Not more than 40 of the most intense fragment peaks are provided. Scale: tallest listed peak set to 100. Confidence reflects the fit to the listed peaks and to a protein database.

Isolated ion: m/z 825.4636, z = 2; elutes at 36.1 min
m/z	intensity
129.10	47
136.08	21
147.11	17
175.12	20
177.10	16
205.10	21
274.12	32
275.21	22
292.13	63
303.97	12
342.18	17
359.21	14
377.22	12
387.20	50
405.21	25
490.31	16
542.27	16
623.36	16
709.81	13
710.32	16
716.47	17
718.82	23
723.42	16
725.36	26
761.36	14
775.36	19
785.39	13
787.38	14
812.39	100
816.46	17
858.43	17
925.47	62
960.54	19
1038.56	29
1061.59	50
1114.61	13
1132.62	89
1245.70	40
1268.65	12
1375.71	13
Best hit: GFSLLATEDKEALKK
Probability correct: 99%
Other candidates: none
PTMs: none
Molecular formula: C74H124N18O24
Calculated monoisotopic mass: 1648.9036 Da
Precursor mass error: +5.5 ppm
Matched intensity: 56%
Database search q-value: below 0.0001
Protein: Poly [ADP-ribose] polymerase 1 (PARP1, P09874)
Protein positions: 183-197
Identified fragments:
- y1-H2O, 129.10
- y1, 147.11
- a2, 177.10
- b2, 205.10
- b3-H2O, 274.12
- y2, 275.21
- b3, 292.13
- a4, 377.22
- b4-H2O, 387.20
- b4, 405.21
- y11^2, 623.36
- y6, 716.47
- y13^2, 723.42
- precursor-H2O^2, 816.46
- y8, 960.54
- y9, 1061.59
- y10-H2O, 1114.61
- y10, 1132.62
- y11, 1245.70
- b13, 1375.71

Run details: Source organism: Homo sapiens. Sample details: run type: blank. Peptides were generated by digestion with trypsin. Instrument: Q Exactive HF, HCD.